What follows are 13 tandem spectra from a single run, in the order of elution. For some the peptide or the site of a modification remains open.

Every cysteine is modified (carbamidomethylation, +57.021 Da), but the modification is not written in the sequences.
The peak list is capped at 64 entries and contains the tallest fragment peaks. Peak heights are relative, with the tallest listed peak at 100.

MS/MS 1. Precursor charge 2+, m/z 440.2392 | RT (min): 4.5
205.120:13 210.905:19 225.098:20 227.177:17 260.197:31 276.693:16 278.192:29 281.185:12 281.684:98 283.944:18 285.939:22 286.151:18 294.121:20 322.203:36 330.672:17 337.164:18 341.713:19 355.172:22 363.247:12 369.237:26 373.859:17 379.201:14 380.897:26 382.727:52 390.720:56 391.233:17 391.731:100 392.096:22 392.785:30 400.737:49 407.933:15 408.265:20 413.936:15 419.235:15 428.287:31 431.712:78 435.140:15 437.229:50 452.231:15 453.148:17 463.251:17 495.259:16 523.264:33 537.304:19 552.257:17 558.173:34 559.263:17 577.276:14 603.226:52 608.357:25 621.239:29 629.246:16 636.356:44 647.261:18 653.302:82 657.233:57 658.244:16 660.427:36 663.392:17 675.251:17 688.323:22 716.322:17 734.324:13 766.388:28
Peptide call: LLTDDGNK[Label:2H(4)], 85%
Fragment ions: 227.18 is b2+ | 322.20 is y3+ | 437.23 is y4+ | 552.26 is y5+ | 653.30 is y6+ | 766.39 is y7+

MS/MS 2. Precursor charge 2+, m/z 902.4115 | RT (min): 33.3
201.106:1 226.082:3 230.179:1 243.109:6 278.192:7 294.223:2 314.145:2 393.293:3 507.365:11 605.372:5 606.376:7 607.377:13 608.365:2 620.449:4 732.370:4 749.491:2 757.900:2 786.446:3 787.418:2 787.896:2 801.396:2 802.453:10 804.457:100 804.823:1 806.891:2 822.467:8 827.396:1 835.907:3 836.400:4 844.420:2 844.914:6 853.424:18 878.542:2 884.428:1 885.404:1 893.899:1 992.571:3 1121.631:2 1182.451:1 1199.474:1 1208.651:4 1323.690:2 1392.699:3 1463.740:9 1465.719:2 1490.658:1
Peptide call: NQAS[Phospho]DSENEELPK[Label:2H(4)]PR[Label:13C(6)], 99%
Fragment ions: 226.08 is b2-NH3+ | 243.11 is b2+ | 278.19 is y2+ | 314.15 is b3+ | 507.37 is y4+ | 620.45 is y5+ | 732.37 is y13-H3PO4++ | 749.49 is y6+ | 853.42 is prec-H3PO4++ | 878.54 is y7+ | 893.90 is prec-NH3++ | 992.57 is y8+ | 1199.47 is b11-H3PO4+ | 1208.65 is y10+ | 1323.69 is y11+ | 1392.70 is y12-H3PO4+ | 1463.74 is y13-H3PO4+

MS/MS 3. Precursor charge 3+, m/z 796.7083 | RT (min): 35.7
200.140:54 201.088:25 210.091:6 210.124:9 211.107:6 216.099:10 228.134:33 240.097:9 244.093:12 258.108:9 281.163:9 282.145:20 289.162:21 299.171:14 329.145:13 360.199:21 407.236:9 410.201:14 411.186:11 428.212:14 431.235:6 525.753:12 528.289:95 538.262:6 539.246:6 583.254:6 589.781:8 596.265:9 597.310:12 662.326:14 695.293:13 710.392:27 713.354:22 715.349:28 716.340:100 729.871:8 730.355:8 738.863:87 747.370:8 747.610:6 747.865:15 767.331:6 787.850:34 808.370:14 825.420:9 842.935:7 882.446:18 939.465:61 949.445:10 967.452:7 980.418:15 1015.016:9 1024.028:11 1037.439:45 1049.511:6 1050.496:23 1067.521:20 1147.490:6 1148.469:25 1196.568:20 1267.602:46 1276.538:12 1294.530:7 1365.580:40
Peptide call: unidentified

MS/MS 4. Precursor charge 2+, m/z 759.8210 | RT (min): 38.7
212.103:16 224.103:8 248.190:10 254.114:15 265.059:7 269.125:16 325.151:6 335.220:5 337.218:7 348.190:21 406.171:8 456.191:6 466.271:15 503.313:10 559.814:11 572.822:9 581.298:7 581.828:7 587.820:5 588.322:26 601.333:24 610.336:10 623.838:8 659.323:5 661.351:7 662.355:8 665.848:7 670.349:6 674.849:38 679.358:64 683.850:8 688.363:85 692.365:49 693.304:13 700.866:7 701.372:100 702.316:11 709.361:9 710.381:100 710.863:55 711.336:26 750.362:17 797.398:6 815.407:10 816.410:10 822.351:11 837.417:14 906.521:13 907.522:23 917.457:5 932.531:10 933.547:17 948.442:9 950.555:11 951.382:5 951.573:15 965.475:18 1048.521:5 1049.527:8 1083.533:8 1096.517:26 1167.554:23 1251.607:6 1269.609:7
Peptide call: S[Phospho]PSAMQQQDGLDR[Label:13C(6)], 85%
Fragment ions: 254.11 is b3-H3PO4+ | 265.06 is b2+ | 325.15 is b4-H3PO4+ | 456.19 is b5-H3PO4+ | 466.27 is y4+ | 581.30 is y5+ | 709.36 is y6+ | 837.42 is y7+ | 948.44 is y8-NH3+ | 965.48 is y8+ | 1096.52 is y9+ | 1167.55 is y10+

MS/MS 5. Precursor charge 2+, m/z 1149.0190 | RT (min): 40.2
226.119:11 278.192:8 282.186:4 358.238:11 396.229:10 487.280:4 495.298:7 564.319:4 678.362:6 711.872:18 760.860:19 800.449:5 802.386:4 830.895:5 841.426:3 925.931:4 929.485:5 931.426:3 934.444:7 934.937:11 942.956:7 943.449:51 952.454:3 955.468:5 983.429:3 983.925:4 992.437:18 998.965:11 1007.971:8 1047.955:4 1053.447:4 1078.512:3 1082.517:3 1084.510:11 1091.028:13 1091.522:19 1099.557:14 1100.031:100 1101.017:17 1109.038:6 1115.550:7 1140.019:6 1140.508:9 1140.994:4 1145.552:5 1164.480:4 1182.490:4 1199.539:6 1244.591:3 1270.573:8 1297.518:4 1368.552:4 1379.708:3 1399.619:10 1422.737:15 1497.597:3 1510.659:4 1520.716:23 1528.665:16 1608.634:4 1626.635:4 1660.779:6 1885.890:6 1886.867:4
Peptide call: AIEPQK[Label:2H(4)]EEADENYNS[Phospho]VNTR[Label:13C(6)], 99%
Fragment ions: 226.12 is int(PQ) | 282.19 is y2+ | 358.24 is int(PQK[Label:2H(4)]) | 396.23 is y3+ | 487.28 is int(EPQK[Label:2H(4)]) | 495.30 is y4+ | 564.32 is y5-H3PO4+ | 678.36 is y6-H3PO4+ | 800.45 is b7+ | 830.90 is y14-H3PO4++ | 841.43 is y7-H3PO4+ | 929.49 is b8+ | 943.45 is y16-H3PO4++ | 955.47 is y8-H3PO4+ | 983.43 is y16-H2O++ | 983.93 is y16-NH3++ | 992.44 is y16++ | 1007.97 is y17-H3PO4++ | 1047.96 is y17-H2O++ | 1053.45 is y8+ | 1084.51 is y9-H3PO4+ | 1100.03 is prec-H3PO4++ | 1115.55 is b10+ | 1140.02 is prec-H2O++ | 1140.51 is prec-NH3++ | 1164.48 is y9-H2O+ | 1182.49 is y9+ | 1199.54 is y10-H3PO4+ | 1244.59 is b11+ | 1270.57 is y11-H3PO4+ | 1297.52 is y10+ | 1368.55 is y11+ | 1399.62 is y12-H3PO4+ | 1497.60 is y12+ | 1528.67 is y13-H3PO4+ | 1608.63 is y13-H2O+ | 1626.64 is y13+ | 1660.78 is y14-H3PO4+ | 1885.89 is y16-H3PO4+

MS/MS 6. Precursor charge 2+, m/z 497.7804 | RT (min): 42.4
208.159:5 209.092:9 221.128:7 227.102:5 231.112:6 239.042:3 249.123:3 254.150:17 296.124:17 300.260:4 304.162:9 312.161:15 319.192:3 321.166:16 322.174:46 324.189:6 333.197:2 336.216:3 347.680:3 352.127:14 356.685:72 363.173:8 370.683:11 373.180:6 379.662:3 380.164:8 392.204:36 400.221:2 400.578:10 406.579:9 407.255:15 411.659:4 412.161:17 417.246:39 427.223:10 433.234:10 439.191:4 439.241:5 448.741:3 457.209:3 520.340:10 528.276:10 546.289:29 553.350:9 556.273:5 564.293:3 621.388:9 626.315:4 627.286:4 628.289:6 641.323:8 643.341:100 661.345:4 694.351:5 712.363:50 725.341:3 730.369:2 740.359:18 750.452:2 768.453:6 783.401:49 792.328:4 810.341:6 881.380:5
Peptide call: EPFTIAQGK[Label:2H(4)], 90%
Fragment ions: 208.16 is y2+ | 209.09 is b2-H2O+ | 227.10 is b2+ | 319.19 is y3-NH3+ | 336.22 is y3+ | 407.26 is y4+ | 457.21 is b4-H2O+ | 520.34 is y5+ | 621.39 is y6+ | 641.32 is b6-H2O+ | 750.45 is y7-H2O+ | 768.45 is y7+

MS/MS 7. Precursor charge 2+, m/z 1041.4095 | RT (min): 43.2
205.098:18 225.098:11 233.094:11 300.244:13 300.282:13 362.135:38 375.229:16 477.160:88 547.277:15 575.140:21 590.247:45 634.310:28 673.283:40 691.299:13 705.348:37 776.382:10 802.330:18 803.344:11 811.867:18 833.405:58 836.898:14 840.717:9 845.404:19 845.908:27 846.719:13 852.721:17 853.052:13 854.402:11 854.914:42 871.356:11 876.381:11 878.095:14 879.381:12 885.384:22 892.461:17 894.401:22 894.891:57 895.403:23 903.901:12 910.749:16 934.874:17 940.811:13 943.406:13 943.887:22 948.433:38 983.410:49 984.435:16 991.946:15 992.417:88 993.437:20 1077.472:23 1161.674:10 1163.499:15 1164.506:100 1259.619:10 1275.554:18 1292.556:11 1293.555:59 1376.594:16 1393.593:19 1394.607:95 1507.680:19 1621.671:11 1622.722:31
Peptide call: S[Phospho]YEDLTESEDGAASGDSHK[Label:2H(4)], 99%
Fragment ions: 225.10 is int(SH) | 233.09 is b2-H3PO4+ | 362.14 is b3-H3PO4+ | 375.23 is y3+ | 477.16 is b4-H3PO4+ | 547.28 is y5+ | 575.14 is b4+ | 590.25 is b5-H3PO4+ | 634.31 is y6+ | 691.30 is b6-H3PO4+ | 705.35 is y7+ | 776.38 is y8+ | 803.34 is y16-NH3++ | 811.87 is y16++ | 833.41 is y9+ | 876.38 is y17++ | 948.43 is y10+ | 992.42 is prec-H3PO4++ | 1077.47 is y11+ | 1164.51 is y12+ | 1275.55 is y13-H2O+ | 1293.56 is y13+ | 1376.59 is y14-H2O+ | 1394.61 is y14+ | 1507.68 is y15+ | 1622.72 is y16+

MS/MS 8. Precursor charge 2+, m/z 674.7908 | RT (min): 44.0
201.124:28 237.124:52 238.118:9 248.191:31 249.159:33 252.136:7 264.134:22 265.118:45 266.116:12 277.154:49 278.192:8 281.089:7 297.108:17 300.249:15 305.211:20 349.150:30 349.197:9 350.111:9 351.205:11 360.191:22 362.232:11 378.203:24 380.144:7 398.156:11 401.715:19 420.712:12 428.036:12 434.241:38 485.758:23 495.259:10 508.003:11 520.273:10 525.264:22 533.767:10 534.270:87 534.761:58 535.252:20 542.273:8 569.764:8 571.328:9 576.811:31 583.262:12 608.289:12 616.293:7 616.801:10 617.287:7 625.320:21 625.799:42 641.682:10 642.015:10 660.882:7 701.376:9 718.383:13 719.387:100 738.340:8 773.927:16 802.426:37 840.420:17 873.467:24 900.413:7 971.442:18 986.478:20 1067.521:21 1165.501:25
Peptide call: LS[Phospho]PAT[Phospho]PTSEGPK[Label:2H(4)], 99%
Fragment ions: 248.19 is y2+ | 281.09 is b2+ | 305.21 is y3+ | 350.11 is int(PAT[Phospho]) | 351.21 is b4-H3PO4+ | 360.19 is y7++ | 401.72 is y8-H3PO4++ | 485.76 is y10-H3PO4++ | 625.80 is prec-H3PO4++ | 701.38 is y7-H2O+ | 719.39 is y7+ | 802.43 is y8-H3PO4+ | 873.47 is y9-H3PO4+ | 900.41 is y8+ | 971.44 is y9+

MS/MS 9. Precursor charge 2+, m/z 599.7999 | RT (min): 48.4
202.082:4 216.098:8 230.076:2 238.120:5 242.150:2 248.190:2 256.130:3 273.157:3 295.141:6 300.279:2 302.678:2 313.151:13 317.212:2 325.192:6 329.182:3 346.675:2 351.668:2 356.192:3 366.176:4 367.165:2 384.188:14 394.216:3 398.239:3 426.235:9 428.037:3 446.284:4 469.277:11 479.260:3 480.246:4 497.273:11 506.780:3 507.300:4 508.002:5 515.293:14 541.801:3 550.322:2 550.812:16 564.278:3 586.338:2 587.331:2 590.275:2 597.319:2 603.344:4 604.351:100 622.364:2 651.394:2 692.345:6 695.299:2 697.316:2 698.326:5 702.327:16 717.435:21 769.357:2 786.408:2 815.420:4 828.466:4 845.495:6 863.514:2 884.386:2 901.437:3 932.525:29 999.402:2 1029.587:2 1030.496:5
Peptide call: APSQLPLS[Phospho]GSR[Label:13C(6)], 95%
Fragment ions: 216.10 is int(SQ) | 238.12 is b3-H2O+ | 242.15 is int(QL) | 256.13 is b3+ | 295.14 is int(PSQ-H2O) | 302.68 is y6-H3PO4++ | 313.15 is int(PSQ) | 325.19 is y3+ | 329.18 is int(SQL) | 351.67 is y6++ | 356.19 is a4+ | 366.18 is b4-H2O+ | 367.17 is b4-NH3+ | 384.19 is b4+ | 394.22 is y4-H3PO4+ | 426.24 is int(PSQL) | 469.28 is a5+ | 479.26 is b5-H2O+ | 480.25 is b5-NH3+ | 497.27 is b5+ | 507.30 is y5-H3PO4+ | 515.29 is y10-H3PO4++ | 550.81 is prec-H3PO4++ | 564.28 is y10++ | 604.35 is y6-H3PO4+ | 702.33 is y6+ | 717.44 is y7-H3PO4+ | 815.42 is y7+ | 845.50 is y8-H3PO4+ | 932.53 is y9-H3PO4+ | 1029.59 is y10-H3PO4+ | 1030.50 is y9+

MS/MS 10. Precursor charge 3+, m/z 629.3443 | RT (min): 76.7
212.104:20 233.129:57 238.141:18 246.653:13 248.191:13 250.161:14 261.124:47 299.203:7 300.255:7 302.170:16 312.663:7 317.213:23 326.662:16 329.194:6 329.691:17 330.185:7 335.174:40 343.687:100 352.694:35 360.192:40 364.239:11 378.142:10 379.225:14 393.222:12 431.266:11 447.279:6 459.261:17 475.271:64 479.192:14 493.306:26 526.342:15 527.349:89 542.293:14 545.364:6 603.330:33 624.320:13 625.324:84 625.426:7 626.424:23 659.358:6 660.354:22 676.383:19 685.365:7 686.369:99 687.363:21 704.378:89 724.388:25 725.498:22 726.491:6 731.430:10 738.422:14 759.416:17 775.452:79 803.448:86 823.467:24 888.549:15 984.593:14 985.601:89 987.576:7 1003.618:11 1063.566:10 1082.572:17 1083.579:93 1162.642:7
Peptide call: R[Label:13C(6)]SPQQTVPYVVPLS[Phospho]PK[Label:2H(4)], 99%
Fragment ions: 233.13 is int(PY-CO) | 238.14 is b4++ | 248.19 is y2+ | 250.16 is b2+ | 261.12 is int(PY) | 302.17 is b5++ | 317.21 is y3-H3PO4+ | 330.19 is b3-NH3+ | 343.69 is b6-H2O++ | 352.69 is b6++ | 360.19 is int(VPY) | 378.14 is int(PLS[Phospho]) | 393.22 is b7-H2O++ | 447.28 is a4+ | 459.26 is int(VPYV) | 475.27 is b4+ | 493.31 is y9-H3PO4++ | 527.35 is y5-H3PO4+ | 542.29 is y9++ | 603.33 is b5+ | 625.32 is y5+ | 626.42 is y6-H3PO4+ | 676.38 is a6+ | 686.37 is b6-H2O+ | 704.38 is b6+ | 724.39 is y6+ | 775.45 is a7+ | 803.45 is b7+ | 823.47 is y7+ | 888.55 is y8-H3PO4+ | 985.60 is y9-H3PO4+ | 1063.57 is b9+ | 1083.58 is y9+ | 1162.64 is b10+

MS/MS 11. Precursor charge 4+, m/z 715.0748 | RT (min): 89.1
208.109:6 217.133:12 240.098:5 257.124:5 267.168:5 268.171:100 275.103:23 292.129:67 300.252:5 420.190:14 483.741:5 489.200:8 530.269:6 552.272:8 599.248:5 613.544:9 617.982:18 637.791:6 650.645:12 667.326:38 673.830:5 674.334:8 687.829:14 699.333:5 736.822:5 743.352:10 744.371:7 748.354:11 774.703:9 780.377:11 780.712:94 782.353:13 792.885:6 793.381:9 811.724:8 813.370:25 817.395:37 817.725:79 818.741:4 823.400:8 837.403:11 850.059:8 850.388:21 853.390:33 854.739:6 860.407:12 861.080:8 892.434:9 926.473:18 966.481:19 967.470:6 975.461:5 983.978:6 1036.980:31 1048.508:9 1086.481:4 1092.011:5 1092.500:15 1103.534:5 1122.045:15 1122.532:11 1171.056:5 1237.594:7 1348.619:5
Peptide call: YQQPFEDFR[Label:13C(6)]IS[Phospho]QEHLADHFDSR[Label:13C(6)], 99%
Fragment ions: 257.12 is y4-NH3++ | 268.17 is y2+ | 275.10 is b2-NH3+ | 292.13 is b2+ | 420.19 is b3+ | 483.74 is y8++ | 489.20 is int(PFED) | 530.27 is y4+ | 552.27 is y9++ | 650.65 is y15+++ | 667.33 is y5+ | 782.35 is y6+ | 813.37 is b12++ | 853.39 is y7+ | 926.47 is y15-H3PO4++ | 966.48 is y8+ | 975.46 is y15++ | 983.98 is y16-H3PO4++ | 1048.51 is y17-H3PO4++ | 1103.53 is y9+ | 1122.05 is y18-H3PO4++

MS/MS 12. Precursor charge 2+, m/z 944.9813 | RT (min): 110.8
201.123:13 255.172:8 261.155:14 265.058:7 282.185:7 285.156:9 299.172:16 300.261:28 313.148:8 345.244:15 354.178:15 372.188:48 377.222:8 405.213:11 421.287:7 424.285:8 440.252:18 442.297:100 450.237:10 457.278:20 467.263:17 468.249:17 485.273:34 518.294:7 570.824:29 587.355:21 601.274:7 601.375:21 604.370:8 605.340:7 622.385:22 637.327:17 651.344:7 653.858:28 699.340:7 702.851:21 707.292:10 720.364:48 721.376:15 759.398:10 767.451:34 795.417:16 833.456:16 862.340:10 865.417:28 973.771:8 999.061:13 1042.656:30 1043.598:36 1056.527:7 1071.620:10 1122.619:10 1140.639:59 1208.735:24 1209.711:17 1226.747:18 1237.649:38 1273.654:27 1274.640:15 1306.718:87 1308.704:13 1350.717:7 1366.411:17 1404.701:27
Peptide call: SVGQLPS[Phospho]PPLLPT[Phospho]PPPK[Label:2H(4)], 99%
Fragment ions: 265.06 is int(PS[Phospho]) | 285.16 is int(VGQ) | 299.17 is int(GQL) | 345.24 is y3+ | 354.18 is b4-H2O+ | 372.19 is b4+ | 424.29 is y4-H2O+ | 442.30 is y4+ | 457.28 is a5+ | 467.26 is b5-H2O+ | 468.25 is b5-NH3+ | 485.27 is b5+ | 570.82 is y10++ | 605.34 is y11-H3PO4++ | 622.39 is y6-H3PO4+ | 651.34 is b7-H3PO4+ | 653.86 is y12-H3PO4++ | 702.85 is y12++ | 720.36 is y6+ | 759.40 is y13++ | 833.46 is y7+ | 1042.66 is y10-H3PO4+ | 1043.60 is y9+ | 1056.53 is b10+ | 1071.62 is b11-H3PO4+ | 1122.62 is y10-H2O+ | 1140.64 is y10+ | 1306.72 is y12-H3PO4+ | 1404.70 is y12+

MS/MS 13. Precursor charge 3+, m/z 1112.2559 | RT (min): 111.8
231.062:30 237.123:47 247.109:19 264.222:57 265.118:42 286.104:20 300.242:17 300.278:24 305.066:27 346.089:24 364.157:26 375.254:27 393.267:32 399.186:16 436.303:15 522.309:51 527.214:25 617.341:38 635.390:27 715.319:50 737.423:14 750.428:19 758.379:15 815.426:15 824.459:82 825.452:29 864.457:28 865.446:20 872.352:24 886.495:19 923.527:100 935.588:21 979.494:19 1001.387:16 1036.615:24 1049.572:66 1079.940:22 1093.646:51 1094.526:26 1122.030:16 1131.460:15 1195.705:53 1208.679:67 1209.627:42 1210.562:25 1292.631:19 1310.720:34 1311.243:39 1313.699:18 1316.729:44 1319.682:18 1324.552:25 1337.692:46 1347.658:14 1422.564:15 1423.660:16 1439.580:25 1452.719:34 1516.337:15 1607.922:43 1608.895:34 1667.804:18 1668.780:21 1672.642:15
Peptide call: HS[Phospho]PTLVPTATK[Label:2H(4)]PDAVQPDSLPYPQYLAVIK[Label:2H(4)], 75% or HSPT[Phospho]LVPTATK[Label:2H(4)]PDAVQPDSLPYPQYLAVIK[Label:2H(4)], 10%
The peaks do not settle the modification site.
Fragment ions under the best match: 264.22 is y2+ | 305.07 is b2+ | 617.34 is b6-H3PO4+ | 715.32 is b6+ | 935.59 is y8+ | 1195.71 is y10+ | 1310.72 is y24++

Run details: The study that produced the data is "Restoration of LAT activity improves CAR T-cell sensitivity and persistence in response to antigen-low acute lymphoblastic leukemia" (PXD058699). The sample under study is from Homo sapiens. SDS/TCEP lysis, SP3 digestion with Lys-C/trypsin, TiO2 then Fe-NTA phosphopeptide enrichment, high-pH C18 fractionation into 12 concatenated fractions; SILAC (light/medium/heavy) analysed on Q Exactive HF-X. Conditions of this sample: strain: Jurkat (CD22BBz CAR clone) co-incubated with NALM6; material: cells; time: 15 min co-incubation; extract: phosphopeptides (TiO2 and Fe-NTA enrichment); fraction: high pH fraction 5. Proteins were proteolysed with trypsin. How were the spectra acquired? On Q Exactive HF-X, using HCD.